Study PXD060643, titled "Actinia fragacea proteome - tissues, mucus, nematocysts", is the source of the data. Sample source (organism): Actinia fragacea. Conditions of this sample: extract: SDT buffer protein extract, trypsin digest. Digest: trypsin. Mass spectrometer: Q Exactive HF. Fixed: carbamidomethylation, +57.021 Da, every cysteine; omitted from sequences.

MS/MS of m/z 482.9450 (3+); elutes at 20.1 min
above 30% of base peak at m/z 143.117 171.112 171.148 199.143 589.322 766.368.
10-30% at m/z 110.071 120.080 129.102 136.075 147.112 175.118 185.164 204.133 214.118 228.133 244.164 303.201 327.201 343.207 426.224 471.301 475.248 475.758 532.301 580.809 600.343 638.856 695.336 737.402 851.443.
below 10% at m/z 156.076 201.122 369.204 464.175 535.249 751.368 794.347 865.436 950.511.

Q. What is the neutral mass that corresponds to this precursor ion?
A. Computed: 1445.813 Da. Method: (m/z − 1.00728) × 3.

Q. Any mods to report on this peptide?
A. No, none.

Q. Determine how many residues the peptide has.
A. It contains 13 residues.

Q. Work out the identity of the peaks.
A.
- y1+, 175.118
- y3+, 343.207
- y4+, 471.301
- y5+, 600.343
- y6+, 737.402
- y6++, 369.204
- y7+, 851.443
- y7++, 426.224
- y8+, 950.511
- y8++, 475.758
- y9++, 532.301
- y10++, 589.322
- y11++, 638.856
- b2+, 171.112
- y10-NH3++, 580.809
- a2+, 143.117
- int. VN, 214.118
- int. NL, 228.133
- int. IVN, 327.201
- imm(H), 110.071

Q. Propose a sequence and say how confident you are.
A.
1. GIVNLVNHEKPAR - 0.99

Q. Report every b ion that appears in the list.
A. b2.

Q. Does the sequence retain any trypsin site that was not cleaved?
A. No site was missed.

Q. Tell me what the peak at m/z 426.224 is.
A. At m/z 426.224: y7++, corresponding to the last 7 residues (NHEKPAR), charge 2+.